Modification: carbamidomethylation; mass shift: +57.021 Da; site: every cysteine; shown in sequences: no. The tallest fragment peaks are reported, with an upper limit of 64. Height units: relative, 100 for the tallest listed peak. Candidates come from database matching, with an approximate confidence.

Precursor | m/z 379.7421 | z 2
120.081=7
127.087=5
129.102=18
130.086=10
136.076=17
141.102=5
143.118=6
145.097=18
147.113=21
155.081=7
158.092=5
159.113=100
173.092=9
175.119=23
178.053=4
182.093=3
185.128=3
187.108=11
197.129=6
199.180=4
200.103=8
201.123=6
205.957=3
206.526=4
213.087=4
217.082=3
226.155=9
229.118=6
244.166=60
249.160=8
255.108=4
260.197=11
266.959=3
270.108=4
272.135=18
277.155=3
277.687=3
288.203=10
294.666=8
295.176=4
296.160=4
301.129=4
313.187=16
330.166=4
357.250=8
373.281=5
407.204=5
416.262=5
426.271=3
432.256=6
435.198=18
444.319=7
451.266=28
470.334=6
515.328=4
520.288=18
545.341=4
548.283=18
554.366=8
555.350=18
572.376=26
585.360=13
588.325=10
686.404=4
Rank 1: SVQALIK
Probability: 0.99
Modified residues: none | Elemental formula: C34H63N9O10 | Explained intensity: 35% | Cleavages seen: 5 of 6 | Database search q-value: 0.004 | Source protein: Syntaxin-binding protein 2 (STXBP2, Q15833) | Protein positions: 83-89 | Species: Homo sapiens | Neutral mass: 757.470 Da | Residues whose order the peaks leave open: S1-V2
Fragment assignments: 147.11 is y_1; 260.20 is y_2; 373.28 is y_3; 444.32 is y_4; 572.38 is y_5; 187.11 is b_2; 129.10 is y_1-18; 130.09 is y_1-17; 555.35 is y_5-17; 159.11 is a_2; 313.19 is internal QAL; 426.27 is internal QALI

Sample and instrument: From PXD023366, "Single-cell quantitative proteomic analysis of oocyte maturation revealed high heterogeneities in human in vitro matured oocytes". The sample was sourced from Homo sapiens. The sample: material: oocyte (single cell); time: germinal vesicle stage; treatment: none (immature). Cleaved with trypsin. Precursors were fragmented using HCD; instrument: Q Exactive HF.